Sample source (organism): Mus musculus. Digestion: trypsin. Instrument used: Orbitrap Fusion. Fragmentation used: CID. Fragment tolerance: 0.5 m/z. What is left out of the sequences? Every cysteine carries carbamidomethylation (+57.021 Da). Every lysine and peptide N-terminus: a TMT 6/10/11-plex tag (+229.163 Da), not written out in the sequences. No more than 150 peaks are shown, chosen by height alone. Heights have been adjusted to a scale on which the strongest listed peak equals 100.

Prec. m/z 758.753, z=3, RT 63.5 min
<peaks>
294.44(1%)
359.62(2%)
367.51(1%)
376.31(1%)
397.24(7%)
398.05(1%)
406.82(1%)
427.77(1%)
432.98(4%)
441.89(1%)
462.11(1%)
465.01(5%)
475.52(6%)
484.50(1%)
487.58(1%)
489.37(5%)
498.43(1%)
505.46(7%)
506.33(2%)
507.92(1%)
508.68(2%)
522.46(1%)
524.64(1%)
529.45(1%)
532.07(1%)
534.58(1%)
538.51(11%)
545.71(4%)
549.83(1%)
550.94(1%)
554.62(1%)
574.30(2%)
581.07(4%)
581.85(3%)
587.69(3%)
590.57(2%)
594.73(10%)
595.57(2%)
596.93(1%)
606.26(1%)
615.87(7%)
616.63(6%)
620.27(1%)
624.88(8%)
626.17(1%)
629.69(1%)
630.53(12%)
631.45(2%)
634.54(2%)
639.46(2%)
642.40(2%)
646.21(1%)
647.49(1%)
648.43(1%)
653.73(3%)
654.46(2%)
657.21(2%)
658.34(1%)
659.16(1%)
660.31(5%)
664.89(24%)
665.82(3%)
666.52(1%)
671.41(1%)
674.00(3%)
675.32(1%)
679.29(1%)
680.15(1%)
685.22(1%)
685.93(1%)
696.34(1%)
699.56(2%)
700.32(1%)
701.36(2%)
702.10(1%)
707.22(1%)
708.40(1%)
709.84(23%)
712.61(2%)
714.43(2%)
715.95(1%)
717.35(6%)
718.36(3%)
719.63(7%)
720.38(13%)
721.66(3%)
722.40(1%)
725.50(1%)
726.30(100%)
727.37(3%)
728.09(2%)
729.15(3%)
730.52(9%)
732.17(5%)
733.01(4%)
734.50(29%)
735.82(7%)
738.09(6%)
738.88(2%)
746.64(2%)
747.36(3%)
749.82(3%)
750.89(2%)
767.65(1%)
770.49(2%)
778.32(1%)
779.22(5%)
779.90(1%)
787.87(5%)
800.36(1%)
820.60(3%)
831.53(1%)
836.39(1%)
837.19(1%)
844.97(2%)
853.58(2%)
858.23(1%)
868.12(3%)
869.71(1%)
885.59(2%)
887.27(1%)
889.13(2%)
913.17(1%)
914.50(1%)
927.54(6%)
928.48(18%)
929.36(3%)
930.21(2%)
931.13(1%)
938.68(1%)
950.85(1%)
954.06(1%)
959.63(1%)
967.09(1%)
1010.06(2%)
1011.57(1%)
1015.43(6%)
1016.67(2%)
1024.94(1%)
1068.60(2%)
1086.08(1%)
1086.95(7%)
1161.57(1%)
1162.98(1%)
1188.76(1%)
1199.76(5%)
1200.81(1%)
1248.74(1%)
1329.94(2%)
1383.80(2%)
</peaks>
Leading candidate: KHS(+79.97)AILASPNPDEK, 99%
Modified residues: phosphorylation on S3; Bonds covered: 6 of 13; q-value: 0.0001; Protein's organism: Mus musculus; Precursor neutral mass: 2273.237 Da; Order not fixed by the main ion series: K1-I5, P9-N10, P11-D12, E13-K14
Peaks accounted for: b3-H3PO4^2+ (397.24) | b4-H3PO4^2+ (432.98) | b5-H3PO4^2+ (489.37) | y2 (505.46) | y2 iso1 (506.33) | b5^2+ (538.51) | b6^2+ (594.73) | b8-H3PO4^2+ (624.88) | b7^2+ (630.53) | b8-H2O^2+ (664.89) | y4 (717.35) | y4 iso1 (718.36) | parent-H3PO4^3+ (726.30) | b10-H3PO4^2+ (730.52) | y6 (928.48) | y6 iso1 (929.36) | y7 (1015.43) | y9 (1199.76) | y9 iso1 (1200.81)